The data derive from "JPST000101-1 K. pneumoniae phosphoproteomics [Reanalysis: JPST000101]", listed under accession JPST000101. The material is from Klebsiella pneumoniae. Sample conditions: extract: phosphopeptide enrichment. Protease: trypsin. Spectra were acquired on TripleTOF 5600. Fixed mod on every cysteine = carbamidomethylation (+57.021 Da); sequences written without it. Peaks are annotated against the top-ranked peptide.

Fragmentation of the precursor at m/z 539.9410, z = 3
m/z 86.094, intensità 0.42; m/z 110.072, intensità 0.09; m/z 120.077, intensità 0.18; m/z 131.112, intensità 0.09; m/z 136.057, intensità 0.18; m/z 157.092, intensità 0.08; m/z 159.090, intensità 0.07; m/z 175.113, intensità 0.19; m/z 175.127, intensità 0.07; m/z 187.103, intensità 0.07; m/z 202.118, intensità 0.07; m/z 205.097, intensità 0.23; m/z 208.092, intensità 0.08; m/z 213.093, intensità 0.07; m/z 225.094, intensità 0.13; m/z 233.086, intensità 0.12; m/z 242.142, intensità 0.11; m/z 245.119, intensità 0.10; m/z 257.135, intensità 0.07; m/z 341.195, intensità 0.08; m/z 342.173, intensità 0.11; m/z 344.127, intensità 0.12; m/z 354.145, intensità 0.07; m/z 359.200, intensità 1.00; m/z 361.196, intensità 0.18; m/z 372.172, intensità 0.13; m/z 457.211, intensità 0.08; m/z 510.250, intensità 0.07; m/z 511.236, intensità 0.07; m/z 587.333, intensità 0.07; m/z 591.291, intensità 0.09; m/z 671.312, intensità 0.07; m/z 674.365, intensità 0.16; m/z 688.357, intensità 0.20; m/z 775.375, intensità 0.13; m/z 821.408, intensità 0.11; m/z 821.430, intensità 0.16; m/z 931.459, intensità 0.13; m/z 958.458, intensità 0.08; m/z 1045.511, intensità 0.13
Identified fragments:
* 359.200 = y3+
* 86.094 = immonium L/I
* 1045.511 = y9+
* 342.173 = y3-NH3+
* 821.408 = y7+
* 110.072 = immonium H
* 457.211 = b4-NH3+
* 958.458 = y8+
* 341.195 = y3-H2O+
Call: LQTMVSHFSIDPSR (0.90)
Modified residues: none
Calculated monoisotopic mass: 1616.7981 Da
Cleavages seen: 4 of 13
Protein match: Universal stress protein G (uspG, A0A0V9IU63)
Position in protein: 70-83
Species: Klebsiella pneumoniae
Precursor neutral mass: 1616.801 Da
Order not fixed by the main ion series: L1-V5, F8-D11, P12-R14